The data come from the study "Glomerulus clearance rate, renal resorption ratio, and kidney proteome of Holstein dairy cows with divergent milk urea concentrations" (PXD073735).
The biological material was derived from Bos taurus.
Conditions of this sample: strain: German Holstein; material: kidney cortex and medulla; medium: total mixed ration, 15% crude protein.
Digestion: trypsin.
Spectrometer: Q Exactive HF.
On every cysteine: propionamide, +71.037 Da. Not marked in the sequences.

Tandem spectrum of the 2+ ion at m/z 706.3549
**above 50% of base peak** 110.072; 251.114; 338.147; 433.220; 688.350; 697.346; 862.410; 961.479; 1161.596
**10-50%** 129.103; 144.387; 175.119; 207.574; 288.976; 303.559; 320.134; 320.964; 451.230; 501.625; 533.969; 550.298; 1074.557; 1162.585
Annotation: 110.072: imm H, 175.119: y1, 251.114: b2, 320.134: b3-H2O, 338.147: b3, 433.220: b4-H2O, 451.230: b4, 550.298: b5, 697.346: prec-H2O^2, 862.410: y7, 961.479: y8, 1074.557: y9, 1161.596: y10
Best candidate: (ac)-AHSLVCPETVSR - firm
PTMs: acetylation on the N-terminus
Calculated mass: 1410.6925 Da
Precursor mass error: +1.9 ppm
Matched intensity: 74%
Observed mass: 1410.695 Da
Order taken from the database: A1-H2, C6-S11